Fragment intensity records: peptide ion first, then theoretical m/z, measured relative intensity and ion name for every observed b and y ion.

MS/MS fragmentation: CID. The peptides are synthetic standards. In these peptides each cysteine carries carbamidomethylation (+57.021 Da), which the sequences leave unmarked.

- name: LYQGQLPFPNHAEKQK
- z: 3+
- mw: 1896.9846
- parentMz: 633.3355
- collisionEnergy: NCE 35
202.137 (rel. int. 3)[y3++] 266.658 (rel. int. 9)[y4++] 275.171 (rel. int. 12)[y2+] 277.155 (rel. int. 118)[b2+] 302.177 (rel. int. 17)[y5++] 370.706 (rel. int. 16)[y6++]
403.266 (rel. int. 20)[y3+] 405.213 (rel. int. 83)[b3+] 462.235 (rel. int. 24)[b4+] 476.254 (rel. int. 46)[y8++] 532.309 (rel. int. 111)[y4+] 549.788 (rel. int. 41)[y9++]
590.293 (rel. int. 96)[b5+] 598.315 (rel. int. 639)[y10++] 603.346 (rel. int. 124)[y5+] 648.330 (rel. int. 26)[b11++] 654.857 (rel. int. 217)[y11++] 683.849 (rel. int. 38)[b12++]
703.377 (rel. int. 105)[b6+] 718.886 (rel. int. 56)[y12++] 740.405 (rel. int. 26)[y6+] 747.397 (rel. int. 988)[y13++] 748.370 (rel. int. 203)[b13++] 800.430 (rel. int. 30)[b7+]
811.426 (rel. int. 999)[y14++] 812.418 (rel. int. 227)[b14++] 854.448 (rel. int. 10)[y7+] 876.447 (rel. int. 58)[b15++] 892.958 (rel. int. 129)[y15++] 947.499 (rel. int. 12)[b8+]
951.501 (rel. int. 18)[y8+] 1098.569 (rel. int. 2)[y9+] 1158.594 (rel. int. 1)[b10+] 1195.622 (rel. int. 7)[y10+] 1295.653 (rel. int. 2)[b11+]

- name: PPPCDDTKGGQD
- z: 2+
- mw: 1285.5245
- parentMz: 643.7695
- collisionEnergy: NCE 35
195.113 (rel. int. 21)[b2+] 262.103 (rel. int. 10)[y2+] 303.148 (rel. int. 1)[y6++] 319.125 (rel. int. 6)[y3+] 376.146 (rel. int. 19)[y4+] 452.196 (rel. int. 16)[b4+]
456.200 (rel. int. 1)[b8++] 484.711 (rel. int. 4)[b9++] 498.190 (rel. int. 11)[y9++] 504.241 (rel. int. 20)[y5+] 513.221 (rel. int. 5)[b10++] 546.717 (rel. int. 317)[y10++]
567.223 (rel. int. 86)[b5+] 577.251 (rel. int. 25)[b11++] 595.243 (rel. int. 999)[y11++] 605.289 (rel. int. 223)[y6+] 682.250 (rel. int. 184)[b6+] 720.316 (rel. int. 89)[y7+]
783.298 (rel. int. 26)[b7+] 835.343 (rel. int. 38)[y8+] 911.393 (rel. int. 102)[b8+] 968.414 (rel. int. 12)[b9+] 995.373 (rel. int. 22)[y9+] 1025.436 (rel. int. 19)[b10+]
1092.426 (rel. int. 178)[y10+] 1189.479 (rel. int. 13)[y11+]

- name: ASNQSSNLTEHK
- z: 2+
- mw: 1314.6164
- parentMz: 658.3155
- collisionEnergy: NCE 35
284.172 (rel. int. 196)[y2+] 401.178 (rel. int. 70)[b4+] 413.214 (rel. int. 146)[y3+] 458.230 (rel. int. 31)[y8++] 488.210 (rel. int. 45)[b5+] 514.262 (rel. int. 399)[y4+]
522.259 (rel. int. 355)[y9++] 575.242 (rel. int. 65)[b6+] 579.281 (rel. int. 999)[y10++] 585.263 (rel. int. 17)[b11++] 622.797 (rel. int. 386)[y11++] 627.346 (rel. int. 311)[y5+]
741.389 (rel. int. 393)[y6+] 802.369 (rel. int. 82)[b8+] 828.421 (rel. int. 755)[y7+] 903.417 (rel. int. 60)[b9+] 915.453 (rel. int. 920)[y8+] 1032.459 (rel. int. 25)[b10+]
1043.512 (rel. int. 120)[y9+] 1169.518 (rel. int. 312)[b11+] 1244.587 (rel. int. 15)[y11+]

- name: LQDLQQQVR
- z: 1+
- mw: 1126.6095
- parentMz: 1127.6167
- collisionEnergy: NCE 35
357.177 (rel. int. 46)[b3+] 402.246 (rel. int. 16)[y3+] 470.261 (rel. int. 33)[b4+] 530.305 (rel. int. 32)[y4+] 598.320 (rel. int. 30)[b5+] 658.363 (rel. int. 21)[y5+]
726.378 (rel. int. 27)[b6+] 771.447 (rel. int. 999)[y6+] 854.437 (rel. int. 18)[b7+] 886.474 (rel. int. 65)[y7+] 953.505 (rel. int. 16)[b8+] 1014.533 (rel. int. 5)[y8+]